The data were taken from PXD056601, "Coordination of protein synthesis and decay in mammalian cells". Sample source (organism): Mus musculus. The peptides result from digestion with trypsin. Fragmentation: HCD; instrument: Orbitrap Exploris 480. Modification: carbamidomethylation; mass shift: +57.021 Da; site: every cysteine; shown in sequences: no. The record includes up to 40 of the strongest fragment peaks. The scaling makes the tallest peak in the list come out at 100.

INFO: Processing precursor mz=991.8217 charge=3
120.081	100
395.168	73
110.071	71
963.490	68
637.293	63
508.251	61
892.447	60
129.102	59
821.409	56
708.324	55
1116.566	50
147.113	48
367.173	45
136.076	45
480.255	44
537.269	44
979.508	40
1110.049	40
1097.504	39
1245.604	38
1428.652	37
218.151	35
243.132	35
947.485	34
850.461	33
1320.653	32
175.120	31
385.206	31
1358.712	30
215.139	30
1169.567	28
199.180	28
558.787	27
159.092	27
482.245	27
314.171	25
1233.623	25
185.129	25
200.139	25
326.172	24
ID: AADHLEALAAIEDFFLEHETLVTSMAK selected as M+1
Chance of being right: 0.90
Not ruled out: none found
Monoisotopic mass: 2971.4637 Da | Bond coverage: 16 of 26 | Measured neutral mass: 2972.443 Da (M+1 peak) | Order taken from the database: A1-H4, I11-D13, T20-V22, T23-M25
Peak labels: 120.08: immonium F, 395.17: b4, 110.07: immonium H, 963.49: b10, 637.29: b6, 508.25: b5, 892.45: b9, 129.10: y1-H2O, 821.41: b8, 708.32: b7, 1116.57: y10, 147.11: y1, 367.17: a4, 480.26: a5, 537.27: y5, 979.51: y9, 1245.60: y11, 218.15: y2, 243.13: int LE, 850.46: y8, 1320.65: b13, 385.21: int EALA, 1358.71: y12, 215.14: int TL, 558.79: y10++, 482.25: b10++, 314.17: int LEA, 185.13: int AL, 200.14: y2-H2O